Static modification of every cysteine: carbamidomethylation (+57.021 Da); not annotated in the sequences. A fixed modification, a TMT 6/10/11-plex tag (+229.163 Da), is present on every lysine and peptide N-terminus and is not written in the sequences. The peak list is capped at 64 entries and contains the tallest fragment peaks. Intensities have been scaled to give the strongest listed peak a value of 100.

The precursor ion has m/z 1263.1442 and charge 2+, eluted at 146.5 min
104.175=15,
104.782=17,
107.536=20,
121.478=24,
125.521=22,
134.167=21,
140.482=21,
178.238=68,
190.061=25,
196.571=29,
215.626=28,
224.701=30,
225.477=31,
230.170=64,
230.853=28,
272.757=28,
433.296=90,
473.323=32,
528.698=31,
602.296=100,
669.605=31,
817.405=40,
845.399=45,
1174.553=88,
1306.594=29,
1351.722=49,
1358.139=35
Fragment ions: 230.170 -> intact tag, 433.296 -> y2, 602.296 -> b3, 817.405 -> a5, 845.399 -> b5, 1174.553 -> b8, 1351.722 -> y10
Candidate sequences: {"QEDGWLTDPYTLTEVDGK": "60%", "something unlisted": "40%"}
Precursor neutral mass: 2524.274 Da

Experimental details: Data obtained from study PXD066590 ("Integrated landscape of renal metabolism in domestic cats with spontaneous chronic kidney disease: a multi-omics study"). The biological material was derived from Felis catus. Sample details: material: kidney cortex. Proteolytic enzyme: trypsin. Spectra from Orbitrap Fusion Lumos.